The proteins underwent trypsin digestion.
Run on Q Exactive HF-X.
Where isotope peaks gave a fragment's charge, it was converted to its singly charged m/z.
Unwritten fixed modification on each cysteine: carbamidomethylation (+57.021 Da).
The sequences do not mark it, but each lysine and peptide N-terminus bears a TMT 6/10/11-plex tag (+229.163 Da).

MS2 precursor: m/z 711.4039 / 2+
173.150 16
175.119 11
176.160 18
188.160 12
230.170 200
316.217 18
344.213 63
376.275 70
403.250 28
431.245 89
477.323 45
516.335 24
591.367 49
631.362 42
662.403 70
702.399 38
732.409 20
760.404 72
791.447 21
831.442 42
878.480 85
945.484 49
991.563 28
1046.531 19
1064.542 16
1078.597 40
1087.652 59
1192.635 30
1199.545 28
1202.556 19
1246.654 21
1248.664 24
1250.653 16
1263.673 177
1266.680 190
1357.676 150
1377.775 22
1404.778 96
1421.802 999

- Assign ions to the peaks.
  376.275 y1+, 477.323 y2+, 591.367 y3+, 662.403 y4+, 791.447 y5+, 878.480 y6+, 991.563 y7+, 1078.597 y8+, 344.213 b1+, 431.245 b2+, 631.362 b4+, 760.404 b5+, 831.442 b6+, 945.484 b7+, 1046.531 b8+, 316.217 a1+, 403.250 a2+, 516.335 a3+, 732.409 a5+, 702.399 precursor-H2O++, 1421.802 precursor+, 230.170 tag ion

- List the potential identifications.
  NSLSEANTK
Estimated confidence: secure
Other contenders: none